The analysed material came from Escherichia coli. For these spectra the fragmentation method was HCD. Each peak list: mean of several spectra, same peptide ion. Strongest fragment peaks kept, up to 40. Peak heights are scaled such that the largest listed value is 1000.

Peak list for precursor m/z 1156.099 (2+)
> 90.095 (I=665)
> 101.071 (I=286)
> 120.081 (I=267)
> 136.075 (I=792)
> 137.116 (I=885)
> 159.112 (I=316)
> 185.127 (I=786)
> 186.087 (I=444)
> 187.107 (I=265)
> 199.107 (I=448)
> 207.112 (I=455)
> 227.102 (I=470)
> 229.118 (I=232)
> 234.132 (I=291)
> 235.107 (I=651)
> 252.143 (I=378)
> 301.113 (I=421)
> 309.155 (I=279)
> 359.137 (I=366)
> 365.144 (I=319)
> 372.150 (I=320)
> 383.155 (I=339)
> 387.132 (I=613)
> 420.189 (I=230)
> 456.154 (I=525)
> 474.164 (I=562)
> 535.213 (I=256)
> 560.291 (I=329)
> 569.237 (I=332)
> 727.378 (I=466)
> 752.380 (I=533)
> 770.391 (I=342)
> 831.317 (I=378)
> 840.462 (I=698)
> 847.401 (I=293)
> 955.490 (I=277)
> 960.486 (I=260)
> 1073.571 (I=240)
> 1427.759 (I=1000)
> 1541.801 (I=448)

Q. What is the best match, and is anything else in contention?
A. YAGQDK[+8.0142]VNPGSIILSAEMMLR[+10.0083] - 99%

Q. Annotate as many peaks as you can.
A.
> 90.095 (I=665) n/a
> 101.071 (I=286) Imm-Q
> 120.081 (I=267) n/a
> 136.075 (I=792) Imm-Y
> 137.116 (I=885) n/a
> 159.112 (I=316) n/a
> 185.127 (I=786) y1
> 186.087 (I=444) n/a
> 187.107 (I=265) n/a
> 199.107 (I=448) n/a
> 207.112 (I=455) a2
> 227.102 (I=470) n/a
> 229.118 (I=232) n/a
> 234.132 (I=291) n/a
> 235.107 (I=651) b2
> 252.143 (I=378) n/a
> 301.113 (I=421) internal GQD
> 309.155 (I=279) n/a
> 359.137 (I=366) n/a
> 365.144 (I=319) n/a
> 372.150 (I=320) internal AGQD
> 383.155 (I=339) n/a
> 387.132 (I=613) n/a
> 420.189 (I=230) b4
> 456.154 (I=525) n/a
> 474.164 (I=562) n/a
> 535.213 (I=256) b5
> 560.291 (I=329) y4
> 569.237 (I=332) n/a
> 727.378 (I=466) n/a
> 752.380 (I=533) b7-H2O
> 770.391 (I=342) b7
> 831.317 (I=378) n/a
> 840.462 (I=698) n/a
> 847.401 (I=293) y7
> 955.490 (I=277) n/a
> 960.486 (I=260) y8
> 1073.571 (I=240) y9
> 1427.759 (I=1000) y13
> 1541.801 (I=448) y14

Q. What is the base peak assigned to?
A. The signal at m/z 1427.759 is annotated y13: the last 13 residues (PGSIILSAEMMLR), charge 1+.

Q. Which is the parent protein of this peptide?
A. Isocitrate dehydrogenase [NADP] (icd, P08200), residues 345 to 365.